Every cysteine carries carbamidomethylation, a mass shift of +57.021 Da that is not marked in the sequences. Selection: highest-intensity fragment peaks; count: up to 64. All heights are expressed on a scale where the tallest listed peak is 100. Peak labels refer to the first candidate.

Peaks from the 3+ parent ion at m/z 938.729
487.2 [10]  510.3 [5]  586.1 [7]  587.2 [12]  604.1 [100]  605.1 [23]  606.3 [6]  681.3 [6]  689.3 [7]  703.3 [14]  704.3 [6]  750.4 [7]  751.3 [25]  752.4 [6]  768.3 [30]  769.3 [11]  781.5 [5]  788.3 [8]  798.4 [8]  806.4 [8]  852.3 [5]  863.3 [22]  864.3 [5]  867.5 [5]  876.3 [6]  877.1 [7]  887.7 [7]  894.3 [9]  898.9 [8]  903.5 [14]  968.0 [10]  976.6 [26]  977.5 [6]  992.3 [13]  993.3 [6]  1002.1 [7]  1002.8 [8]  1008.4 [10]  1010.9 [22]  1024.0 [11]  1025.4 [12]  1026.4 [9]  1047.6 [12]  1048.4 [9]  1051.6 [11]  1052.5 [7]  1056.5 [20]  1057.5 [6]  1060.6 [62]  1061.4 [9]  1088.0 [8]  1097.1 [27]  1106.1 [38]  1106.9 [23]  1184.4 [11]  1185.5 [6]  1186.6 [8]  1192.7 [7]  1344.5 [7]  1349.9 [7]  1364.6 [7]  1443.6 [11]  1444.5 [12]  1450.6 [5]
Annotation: 604.1: y5, 703.3: y6 +V, 863.3: y7 +C, 992.3: y8 +E, 1450.6: y12, 510.3: b5, 681.3: b7 +NG, 768.3: b8 +S, 1025.4: b10 +PC, 1364.6: b13 +PEL, 876.3: b16 2+ +EEE, 976.6: b18 2+ +AE, 1056.5: b19 2+ +C, 1106.1: b20 2+ +V, 586.1: y5-H2O, 587.2: y5-NH3, 751.3: b8-NH3, 1008.4: b10-NH3, 867.5: b16-H2O 2+, 1047.6: b19-H2O 2+, 1097.1: b20-H2O 2+, 605.1: y5 M+1, 704.3: y6 M+1, 752.4: b8-NH3 M+1, 769.3: b8 M+1, 864.3: y7 M+1, 993.3: y8 M+1, 1026.4: b10 M+1
Possible identities:
* VQPANNGSPCPELEEEAECVPDNCV (90%)
Modified residues: only the fixed ones
Intensity explained: 55%
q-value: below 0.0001
Species: Homo sapiens
Measured neutral mass: 2813.165 Da
Order not shown by the fragments: V1-N5, N6-G7, P9-C10, P11-L13, P21-V25

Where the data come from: The sample under study is from Homo sapiens. The sample: strain: endometrial stromal cells from menstrual blood; material: conditioned medium (secretome); treatment: sublethal H2O2 oxidative stress (senescent); time: 7 days after oxidative stress; medium: serum-free DMEM/F12, 16 h conditioning. The enzyme used for digestion was trypsin. For these measurements the instrument was LTQ Orbitrap Velos. Fragments were measured at unit resolution, so match them within 0.5 m/z.